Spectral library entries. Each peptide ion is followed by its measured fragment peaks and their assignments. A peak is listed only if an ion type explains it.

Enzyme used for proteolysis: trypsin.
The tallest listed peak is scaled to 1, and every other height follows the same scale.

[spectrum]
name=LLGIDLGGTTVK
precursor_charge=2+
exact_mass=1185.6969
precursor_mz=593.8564
MZ Height annotation
84.081 0.086 immonium K-NH3
86.097 1.000 immonium L/I
129.102 0.181 y1-H2O
130.086 0.121 y1-NH3
143.118 0.118 LG-CO internal
147.113 0.180 y1
171.113 0.042 LG internal
173.128 0.070 TV-CO internal
199.181 0.646 a2
201.124 0.076 TV internal
227.175 0.240 b2
229.118 0.038 ID internal
284.197 0.185 b3
286.141 0.036 GID internal
505.296 0.034 y5
562.324 0.122 y6
675.405 0.090 y7
790.431 0.274 y8
903.510 0.036 y9
960.535 0.479 y10
1073.623 0.054 y11
Confidence: 99%

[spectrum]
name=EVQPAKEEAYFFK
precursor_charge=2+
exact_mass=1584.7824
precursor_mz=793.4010
MZ Height annotation
120.081 0.403 immonium F
129.102 1.000 y1-H2O
130.086 0.264 y1-NH3
136.075 0.432 immonium Y
147.113 0.506 y1
200.139 0.103 AK internal
201.123 0.418 a2
211.108 0.241 b2-H2O
228.135 0.167 VQ internal
229.118 0.156 b2
294.181 0.239 y2
297.192 0.063 PAK internal
339.165 0.191 b3-H2O
357.177 0.168 b3
441.252 0.063 y3
604.316 0.064 y4
615.307 0.261 y10 2+
626.312 0.054 PAKEEA internal
670.339 0.191 y11-H2O 2+
670.835 0.415 y11-NH3 2+
784.393 0.298 precursor-H2O 2+
804.393 0.130 y6
933.429 0.131 y7
1061.538 0.122 y8
1132.576 0.051 y9
1229.620 0.807 y10
Confidence: 99%

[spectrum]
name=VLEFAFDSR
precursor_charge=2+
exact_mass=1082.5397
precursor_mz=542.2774
MZ Height annotation
84.045 0.053 immonium E-H2O
86.097 1.000 immonium L/I
88.040 0.050 immonium D
102.055 0.070 immonium E
120.081 0.297 immonium F
158.092 0.041 y1-NH3
175.119 0.108 y1
185.165 0.521 a2
213.160 0.304 b2
215.139 0.071 LE-CO internal
243.134 0.079 LE internal
249.124 0.031 EF-CO internal
262.151 0.277 y2
277.119 0.024 EF internal
342.202 0.047 b3
377.177 0.047 y3
524.245 0.074 y4
595.283 0.128 y5
742.351 0.192 y6
853.388 0.028 y7-H2O
871.394 0.261 y7
984.472 0.041 y8
Confidence: 99%

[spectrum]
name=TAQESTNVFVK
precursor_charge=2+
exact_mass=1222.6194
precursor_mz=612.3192
MZ Height annotation
101.071 0.352 immonium Q
101.108 0.086 immonium K
102.055 0.029 immonium E
120.081 0.128 immonium F
129.102 1.000 y1-H2O
130.086 0.177 y1-NH3
145.097 0.421 a2
147.113 0.375 y1
173.092 0.280 b2
200.103 0.088 AQ internal
230.113 0.032 QE-CO internal
240.096 0.018 QE-H2O internal
246.182 0.115 y2
258.108 0.086 QE internal
301.150 0.070 b3
329.145 0.018 AQE internal
393.249 0.171 y3
402.200 0.021 a4
430.194 0.018 b4
492.315 0.057 y4
517.270 0.261 y9-H2O 2+
603.305 0.127 precursor-H2O 2+
606.358 0.073 y5
707.406 0.077 y6
794.441 0.301 y7
905.469 0.028 y8-H2O
923.480 0.300 y8
1034.516 0.116 y9-NH3
1051.542 0.094 y9
Confidence: 99%

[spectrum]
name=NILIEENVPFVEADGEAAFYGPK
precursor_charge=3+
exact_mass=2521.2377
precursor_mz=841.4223
MZ Height annotation
200.139 0.725 a2
228.135 0.753 b2
244.091 0.291 ADG internal
244.165 0.263 y2
301.187 0.357 y3
341.220 0.572 b3
344.196 0.243 VPF internal
464.250 0.369 y4
473.244 0.265 PFVE internal
611.319 0.367 y5
659.302 0.242 PFVEAD internal
682.358 0.542 y6
753.395 0.784 y7
799.376 0.229 y15 2+
826.436 0.272 b7
882.436 0.356 y8
908.474 0.292 b8-NH3
925.501 0.849 b8
939.461 0.788 y9
1054.487 1.000 y10
1254.562 0.600 y12
1597.757 0.302 y15
1598.766 0.336 y15 isotope
Confidence: 99%